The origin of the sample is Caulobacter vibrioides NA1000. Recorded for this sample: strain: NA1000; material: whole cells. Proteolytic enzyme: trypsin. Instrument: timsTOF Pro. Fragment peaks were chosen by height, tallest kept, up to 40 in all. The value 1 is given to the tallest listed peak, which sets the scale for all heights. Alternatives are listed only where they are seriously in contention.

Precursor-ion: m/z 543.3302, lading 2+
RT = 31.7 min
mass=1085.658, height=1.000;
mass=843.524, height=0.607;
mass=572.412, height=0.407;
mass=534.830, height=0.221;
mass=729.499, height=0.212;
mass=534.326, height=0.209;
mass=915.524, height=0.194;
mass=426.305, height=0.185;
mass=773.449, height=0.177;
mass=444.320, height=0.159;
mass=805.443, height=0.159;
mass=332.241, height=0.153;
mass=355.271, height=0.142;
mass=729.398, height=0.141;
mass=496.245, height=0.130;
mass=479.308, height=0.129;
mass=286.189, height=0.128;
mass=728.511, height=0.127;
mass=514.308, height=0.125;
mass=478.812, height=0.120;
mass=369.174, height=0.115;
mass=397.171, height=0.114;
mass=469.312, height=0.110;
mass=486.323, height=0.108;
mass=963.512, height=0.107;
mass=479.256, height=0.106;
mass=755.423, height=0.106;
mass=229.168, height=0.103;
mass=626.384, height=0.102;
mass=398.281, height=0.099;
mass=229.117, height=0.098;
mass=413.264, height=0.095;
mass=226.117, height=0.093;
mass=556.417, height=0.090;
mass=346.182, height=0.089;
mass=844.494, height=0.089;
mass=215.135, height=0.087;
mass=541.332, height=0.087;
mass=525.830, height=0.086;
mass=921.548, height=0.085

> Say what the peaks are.
215.135 [a(2)]; 355.271 [int(KLL)]; 397.171 [b(4)-H2O]; 413.264 [y(8)-H2O++]; 426.305 [y(4)-H2O]; 444.320 [y(4)]; 478.812 [y(9)++]; 496.245 [b(5)-H2O]; 534.326 [p-H2O++]; 534.830 [p-H2O++ isotope]; 572.412 [y(5)]; 728.511 [y(7)]; 755.423 [b(7)]; 843.524 [y(8)]; 921.548 [b(9)-H2O]; 1085.658 [p]

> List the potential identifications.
{"ELDGVKLLAK": 0.99}

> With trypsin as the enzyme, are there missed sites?
Yes, 1; the enzyme did not cut after K6.

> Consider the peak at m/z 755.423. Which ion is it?
m/z 755.423 corresponds to b(7), i.e. the first 7 residues (ELDGVKL), charge 1+.